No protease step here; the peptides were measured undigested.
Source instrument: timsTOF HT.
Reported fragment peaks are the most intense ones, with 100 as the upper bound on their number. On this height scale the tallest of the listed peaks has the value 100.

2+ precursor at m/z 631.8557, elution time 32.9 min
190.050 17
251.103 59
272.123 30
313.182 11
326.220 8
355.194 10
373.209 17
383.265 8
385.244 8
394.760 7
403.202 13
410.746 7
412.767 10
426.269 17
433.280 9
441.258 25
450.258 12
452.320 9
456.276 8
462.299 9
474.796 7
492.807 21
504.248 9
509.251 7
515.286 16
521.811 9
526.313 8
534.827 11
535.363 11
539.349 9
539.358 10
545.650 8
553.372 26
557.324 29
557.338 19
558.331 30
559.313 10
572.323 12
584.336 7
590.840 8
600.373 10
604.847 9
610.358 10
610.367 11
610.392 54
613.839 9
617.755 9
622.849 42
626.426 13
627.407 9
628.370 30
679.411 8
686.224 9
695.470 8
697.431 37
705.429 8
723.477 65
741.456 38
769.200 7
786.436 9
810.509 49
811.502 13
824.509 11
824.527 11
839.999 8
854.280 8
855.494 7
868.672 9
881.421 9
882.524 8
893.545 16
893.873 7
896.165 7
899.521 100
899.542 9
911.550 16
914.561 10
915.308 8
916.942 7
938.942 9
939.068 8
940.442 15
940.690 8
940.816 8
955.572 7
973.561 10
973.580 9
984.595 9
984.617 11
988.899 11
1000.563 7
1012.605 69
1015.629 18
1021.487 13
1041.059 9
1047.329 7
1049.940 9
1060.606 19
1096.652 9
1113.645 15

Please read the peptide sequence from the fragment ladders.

The precursor's neutral mass is 1261.697 Da, given m/z 631.8557 and charge 2+.

We read the y series from the C-terminus, starting from water plus a proton (19.018):
y2 251.103: +232.085 = tentatively M + T, order unknown
y(n) 973.580: +722.477 = a gap (residues unknown)
y(n) 1060.606: +87.026 = S
Delta mass, final y ion to intact peptide (MH+): 202.10 = a mass that would fit T + T

b fragments, read from the N-terminus, starting with one proton (1.007):
b(n) 515.286: +514.279 = a gap (residues unknown)
b(n) 628.370: +113.084 = L/I
b(n) 741.456: +113.086 = L/I
b(n) 899.521: +158.065 = tentatively A + S, or G + T, order unknown
b(n) 1012.605: +113.084 = L/I
b(n) 1113.645: +101.040 = T
From the final b ion to the full peptide (MH+, water subtracted): 131.05 = M

Joining the ladders at b 515.286 and y 973.580: 225.15 = tentatively K + P, order unknown

Sequence with mass gaps: {202.10}S{225.15}LL{158.065}LTM. Mass does not tell L from I, so L stands for either.

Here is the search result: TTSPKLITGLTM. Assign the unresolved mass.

202.10 = TT (calculated 202.095)
225.15 = PK (calculated 225.148)
158.065 = TG (calculated 158.069)
Whole peptide: calculated 1261.695 Da, measured 1261.697.

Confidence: high, 99%
Identified fragments: 251.103 [y2] | 973.580 [y9] | 1060.606 [y10] | 515.286 [b5] | 628.370 [b6] | 741.456 [b7] | 899.521 [b9] | 450.258 [b9++] | 1012.605 [b10] | 1113.645 [b11] | 557.324 [b11++] | 403.202 [y4-H2O] | 504.248 [y5-H2O] | 955.572 [y9-H2O] | 521.811 [y10-H2O++] | 572.323 [y11-H2O++] | 272.123 [b3-H2O] | 610.358 [b6-H2O] | 441.258 [b9-H2O++] | 600.373 [a6] | 622.849 [p-H2O++] | 373.209 [internal-TGLT] | 385.244 [internal-LITG] | 426.269 [internal-SPKL] | 452.320 [internal-PKLI] | 553.372 [internal-PKLIT] | 610.392 [internal-PKLITG]